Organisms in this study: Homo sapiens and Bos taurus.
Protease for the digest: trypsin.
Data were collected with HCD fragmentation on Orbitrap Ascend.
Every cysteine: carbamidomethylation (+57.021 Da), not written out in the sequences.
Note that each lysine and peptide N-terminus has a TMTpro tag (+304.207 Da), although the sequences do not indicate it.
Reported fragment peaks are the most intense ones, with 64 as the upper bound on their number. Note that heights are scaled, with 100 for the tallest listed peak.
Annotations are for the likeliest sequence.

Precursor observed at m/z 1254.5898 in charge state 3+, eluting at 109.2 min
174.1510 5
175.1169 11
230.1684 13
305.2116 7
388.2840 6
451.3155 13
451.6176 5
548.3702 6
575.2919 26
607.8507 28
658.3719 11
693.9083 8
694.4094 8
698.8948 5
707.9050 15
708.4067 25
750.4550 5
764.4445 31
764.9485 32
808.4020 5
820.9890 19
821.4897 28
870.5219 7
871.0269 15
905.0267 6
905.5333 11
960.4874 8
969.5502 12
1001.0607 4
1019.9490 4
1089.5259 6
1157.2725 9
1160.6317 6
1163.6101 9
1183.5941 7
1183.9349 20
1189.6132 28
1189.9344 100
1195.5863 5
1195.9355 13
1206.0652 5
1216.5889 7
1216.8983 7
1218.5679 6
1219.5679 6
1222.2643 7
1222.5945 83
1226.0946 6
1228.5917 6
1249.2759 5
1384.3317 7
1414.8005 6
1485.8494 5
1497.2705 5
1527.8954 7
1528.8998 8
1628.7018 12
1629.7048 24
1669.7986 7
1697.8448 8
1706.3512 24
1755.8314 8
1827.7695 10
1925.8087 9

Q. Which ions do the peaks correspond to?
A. 175.1169 y1 +R, 575.2919 y5, 960.4874 y9, 1089.5259 y10 +E, 1218.5679 y11 +E, 607.8507 b5 2+, 658.3719 b6 2+ +T, 1414.8005 b7 +V, 707.9050 b7 2+, 1527.8954 b8 +I, 764.4445 b8 2+, 820.9890 b9 2+ +I, 870.5219 b10 2+ +V, 1628.7018 y15-H3PO4, 698.8948 b7-H2O 2+, 905.0267 b11-H3PO4 2+, 969.5502 b12-H3PO4 2+, 694.4094 internal-FNK, 305.2116 whole tag, 708.4067 b7 2+ iso1, 764.9485 b8 2+ iso1, 821.4897 b9 2+ iso1, 871.0269 b10 2+ iso1, 905.5333 b11-H3PO4 2+ iso1, 1219.5679 y11 iso1, 1528.8998 b8 iso1

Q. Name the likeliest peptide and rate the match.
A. TFNKDTVIIVS(ph)EPS(ph)EDEESQGLPTMAR [99%]

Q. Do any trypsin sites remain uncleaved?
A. Missed after K4; count 1.